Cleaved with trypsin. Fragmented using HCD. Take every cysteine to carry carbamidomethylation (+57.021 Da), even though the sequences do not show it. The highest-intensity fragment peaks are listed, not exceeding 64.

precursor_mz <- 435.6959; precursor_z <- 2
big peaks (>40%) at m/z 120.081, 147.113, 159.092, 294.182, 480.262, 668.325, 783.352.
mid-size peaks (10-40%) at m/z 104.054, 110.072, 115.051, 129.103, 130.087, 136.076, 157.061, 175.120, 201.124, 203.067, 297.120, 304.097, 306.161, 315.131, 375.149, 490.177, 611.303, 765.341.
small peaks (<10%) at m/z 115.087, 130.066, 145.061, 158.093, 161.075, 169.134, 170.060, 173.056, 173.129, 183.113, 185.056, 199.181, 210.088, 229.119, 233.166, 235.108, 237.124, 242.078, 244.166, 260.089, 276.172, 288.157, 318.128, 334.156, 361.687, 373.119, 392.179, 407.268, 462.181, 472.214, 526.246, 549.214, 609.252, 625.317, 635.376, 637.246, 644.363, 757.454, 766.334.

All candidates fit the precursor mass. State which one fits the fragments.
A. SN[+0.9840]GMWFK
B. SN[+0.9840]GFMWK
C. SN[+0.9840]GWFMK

Answer: A, SN[+0.9840]GMWFK. A count of matched b and y ions gives 9 for A, 7 for B and 7 for C.

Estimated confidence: 0.99
Fragment ions: {"y1": 147.113, "y2": 294.182, "y3": 480.262, "y4": 611.303, "y5": 668.325, "y6": 783.352, "y6^2": 392.179, "b2": 203.067, "b3": 260.089, "y1-18": 129.103, "y1-17": 130.087, "y2-18": 276.172, "b2-18": 185.056, "b3-18": 242.078, "b4-18": 373.119, "internal N[+0.9840]G-28": 145.061, "internal N[+0.9840]G": 173.056, "internal N[+0.9840]GM": 304.097, "internal WF-28": 306.161, "internal MW": 318.128, "internal WF": 334.156, "internal GMW": 375.149, "internal N[+0.9840]GMW": 490.177, "M immonium": 104.054, "F immonium": 120.081, "W immonium": 159.092}